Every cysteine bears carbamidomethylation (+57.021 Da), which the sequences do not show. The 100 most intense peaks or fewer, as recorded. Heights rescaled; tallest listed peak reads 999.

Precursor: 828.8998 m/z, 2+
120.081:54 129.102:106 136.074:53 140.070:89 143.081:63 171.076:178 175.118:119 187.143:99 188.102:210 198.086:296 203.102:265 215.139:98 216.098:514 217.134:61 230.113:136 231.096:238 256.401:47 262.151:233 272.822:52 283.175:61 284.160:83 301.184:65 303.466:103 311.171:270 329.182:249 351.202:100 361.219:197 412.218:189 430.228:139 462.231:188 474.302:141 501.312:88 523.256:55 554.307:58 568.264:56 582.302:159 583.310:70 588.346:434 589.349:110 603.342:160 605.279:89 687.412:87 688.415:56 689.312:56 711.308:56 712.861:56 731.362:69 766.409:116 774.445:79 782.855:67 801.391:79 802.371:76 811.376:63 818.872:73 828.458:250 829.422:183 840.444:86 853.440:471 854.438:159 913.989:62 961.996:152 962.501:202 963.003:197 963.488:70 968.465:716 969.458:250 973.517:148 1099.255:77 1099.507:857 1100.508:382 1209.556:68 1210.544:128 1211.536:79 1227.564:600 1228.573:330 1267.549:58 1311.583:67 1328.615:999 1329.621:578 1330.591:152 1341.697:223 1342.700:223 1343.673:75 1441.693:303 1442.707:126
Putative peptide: NTLTQMDSYELVSR (confidence 99%)
Formula: C69H113N19O26S
Calculated monoisotopic mass: 1655.7825 Da
Error: +1.5 ppm
Intensity explained: 60%
Bond coverage: 12 of 13
From protein: YIEGIA domain-containing protein (BATR1942_09300, A0ABN3ZDC6)
Organism: Bacillus atrophaeus
Assignments:
y1	175.118
y2	262.151
y3	361.219
y4	474.302
y5	603.342
y6	766.409
y7	853.440
y8	968.465
y9	1099.507
y10	1227.564
y11	1328.615
y12	1441.693
b2	216.098
b3	329.182
b4	430.228
y10-H2O	1209.556
y10-NH3	1210.544
y10-H2O(2+)	605.279
y11-NH3	1311.583
b2-H2O	198.086
b3-H2O	311.171
b4-H2O	412.218
a2	188.102
a3	301.184
int(TL-CO)	187.143
int(TL)	215.139
int(TQ)	230.113
imm Y	136.074
y7+i	854.438
y9+i	1100.508
y10+i	1228.573
y11+i	1329.621
y12+i	1442.707

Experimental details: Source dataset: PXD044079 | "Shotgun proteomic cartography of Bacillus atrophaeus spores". In terms of species, the sample is from Bacillus atrophaeus ATCC 9372. The sample: strain: ATCC 9372; material: spores; extract: SDS-PAGE single band, trypsin digest. Digested with trypsin. Spectra were acquired on Q Exactive HF.